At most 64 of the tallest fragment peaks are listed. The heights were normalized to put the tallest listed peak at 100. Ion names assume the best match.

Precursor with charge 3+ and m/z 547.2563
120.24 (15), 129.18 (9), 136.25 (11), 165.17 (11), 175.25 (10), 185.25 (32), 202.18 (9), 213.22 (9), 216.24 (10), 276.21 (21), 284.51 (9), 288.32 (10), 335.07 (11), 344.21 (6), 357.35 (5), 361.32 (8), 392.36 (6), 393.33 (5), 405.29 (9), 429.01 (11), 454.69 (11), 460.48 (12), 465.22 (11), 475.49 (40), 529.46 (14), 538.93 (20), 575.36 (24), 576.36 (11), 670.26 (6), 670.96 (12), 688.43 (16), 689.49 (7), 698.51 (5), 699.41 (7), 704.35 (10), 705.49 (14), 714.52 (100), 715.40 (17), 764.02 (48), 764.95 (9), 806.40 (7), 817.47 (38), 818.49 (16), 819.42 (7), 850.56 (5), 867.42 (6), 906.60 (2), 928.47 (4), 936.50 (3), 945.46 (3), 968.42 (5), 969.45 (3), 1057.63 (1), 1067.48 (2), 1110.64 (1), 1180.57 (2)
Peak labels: 175.25 y1, 361.32 y2, 460.48 y3, 575.36 y4, 288.32 y4++, 704.35 y5, 867.42 y6, 714.52 y10++, 764.02 y11++, 213.22 b2, 529.46 b4, 936.50 b7, 1180.57 b9, 344.21 y2-NH3, 850.56 y6-NH3, 705.49 y10-H2O++, 185.25 a2, 136.25 immonium Y, 576.36 y4 isotope
Peptide call: LVC[Carbamidomethyl]REDYEDVWR, probability 0.99
PTMs: carbamidomethylation on C3; Elemental formula: C71H106N20O23S; Theoretical neutral mass: 1638.7460 Da; Intensity explained: 47%; Cleavages seen: 9 of 11; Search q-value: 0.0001; Neutral mass: 1638.747 Da; Order not fixed by the main ion series: C3-R4, E5-D6

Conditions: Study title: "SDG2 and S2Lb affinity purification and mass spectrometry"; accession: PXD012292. Species of origin: Arabidopsis thaliana. Affinity purification-mass spectrometry was used to identify proteins interacting with the Arabidopsis histone H3K4 methyltransferase SDG2 and the COMPASS-like subunit S2Lb. Immunoprecipitates from myc-SDG2 and S2Lb-GFP expressing seedlings were compared with wild-type seedling controls across biological replicates. Experimental condition: material: seedlings; time: 10 days old. The protease used was trypsin. Acquisition was done on Orbitrap Fusion. Low-resolution MS/MS; allow 0.5 m/z on fragment masses.